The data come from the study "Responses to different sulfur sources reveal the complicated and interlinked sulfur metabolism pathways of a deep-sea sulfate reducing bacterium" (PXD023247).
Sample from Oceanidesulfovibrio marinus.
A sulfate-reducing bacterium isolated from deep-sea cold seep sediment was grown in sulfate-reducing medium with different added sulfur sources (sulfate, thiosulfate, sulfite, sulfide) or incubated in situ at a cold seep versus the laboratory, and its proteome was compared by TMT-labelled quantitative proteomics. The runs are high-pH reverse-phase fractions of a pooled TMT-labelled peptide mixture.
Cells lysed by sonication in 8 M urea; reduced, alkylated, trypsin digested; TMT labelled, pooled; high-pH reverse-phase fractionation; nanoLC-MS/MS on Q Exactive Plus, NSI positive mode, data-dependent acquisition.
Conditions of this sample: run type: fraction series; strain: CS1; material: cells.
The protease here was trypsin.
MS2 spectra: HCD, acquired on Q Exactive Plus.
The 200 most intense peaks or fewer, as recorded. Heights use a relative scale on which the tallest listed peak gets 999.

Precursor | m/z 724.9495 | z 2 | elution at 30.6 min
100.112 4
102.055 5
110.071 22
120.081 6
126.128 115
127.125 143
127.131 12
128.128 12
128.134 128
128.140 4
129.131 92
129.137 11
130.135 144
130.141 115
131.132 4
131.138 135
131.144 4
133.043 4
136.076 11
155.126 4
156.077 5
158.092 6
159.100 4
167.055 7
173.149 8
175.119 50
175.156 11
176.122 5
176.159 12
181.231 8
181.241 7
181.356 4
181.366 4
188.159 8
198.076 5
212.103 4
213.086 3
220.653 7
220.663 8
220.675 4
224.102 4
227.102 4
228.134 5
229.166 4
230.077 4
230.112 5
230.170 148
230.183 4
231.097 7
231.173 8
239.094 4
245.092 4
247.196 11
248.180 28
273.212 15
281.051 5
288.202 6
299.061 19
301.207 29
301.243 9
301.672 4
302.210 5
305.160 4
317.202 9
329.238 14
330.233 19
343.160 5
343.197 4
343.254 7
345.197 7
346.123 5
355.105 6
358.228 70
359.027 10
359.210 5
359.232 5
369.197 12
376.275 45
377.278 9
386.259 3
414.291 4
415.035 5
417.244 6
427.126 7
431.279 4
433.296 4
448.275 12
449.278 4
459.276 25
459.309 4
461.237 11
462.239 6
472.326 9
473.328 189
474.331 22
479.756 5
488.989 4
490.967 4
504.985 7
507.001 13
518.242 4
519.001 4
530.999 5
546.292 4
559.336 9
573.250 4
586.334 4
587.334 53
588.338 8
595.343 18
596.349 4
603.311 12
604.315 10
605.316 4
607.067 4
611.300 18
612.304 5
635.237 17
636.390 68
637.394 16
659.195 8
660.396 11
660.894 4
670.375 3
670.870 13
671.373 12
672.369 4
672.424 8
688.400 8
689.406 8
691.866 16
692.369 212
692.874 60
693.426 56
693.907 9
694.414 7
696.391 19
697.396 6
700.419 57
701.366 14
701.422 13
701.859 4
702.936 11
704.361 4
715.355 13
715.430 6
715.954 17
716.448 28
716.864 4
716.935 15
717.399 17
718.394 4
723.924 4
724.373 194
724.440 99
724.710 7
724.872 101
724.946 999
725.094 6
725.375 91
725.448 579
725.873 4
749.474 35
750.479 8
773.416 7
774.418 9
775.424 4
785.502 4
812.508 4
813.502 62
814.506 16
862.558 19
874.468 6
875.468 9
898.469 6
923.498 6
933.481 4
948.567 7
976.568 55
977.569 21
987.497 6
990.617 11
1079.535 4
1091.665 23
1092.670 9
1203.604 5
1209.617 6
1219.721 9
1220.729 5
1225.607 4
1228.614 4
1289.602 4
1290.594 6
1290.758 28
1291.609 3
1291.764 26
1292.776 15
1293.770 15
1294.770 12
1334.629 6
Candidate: (tmt)-QTQIIYPK(tmt) (prob. 99%)
Mods: a TMT 6/10/11-plex tag on the N-terminus and a TMT 6/10/11-plex tag on K8 | Protein: tRNA (adenine(58)-N(1))-methyltransferase TrmI (DQK91_10115, A0A6P1ZGX2) | Protein positions: 76-83 | Taxon: Oceanidesulfovibrio marinus | Neutral mass: 1447.884 Da
Fragment ions:
126.128	reporter
127.125	reporter
127.131	reporter
128.128	reporter
128.134	reporter
128.140	reporter
129.131	reporter
129.137	reporter
130.135	reporter
130.141	reporter
131.132	reporter
131.138	reporter
131.144	reporter
136.076	imm Y
230.170	cleaved tag
231.173	cleaved tag M+1
330.233	a1
343.197	internal TQI
358.228	b1
359.232	b1 M+1
376.275	y1
377.278	y1 M+1
431.279	a2
459.276	b2
473.328	y2
474.331	y2 M+1
559.336	a3
587.334	b3
588.338	b3 M+1
636.390	y3
637.394	y3 M+1
672.424	a4
700.419	b4
701.422	b4 M+1
724.946	prec++
725.448	prec++ M+1
749.474	y4
750.479	y4 M+1
785.502	a5
813.502	b5
814.506	b5 M+1
862.558	y5
948.567	a6
976.568	b6
977.569	b6 M+1
990.617	y6
1091.665	y7
1092.670	y7 M+1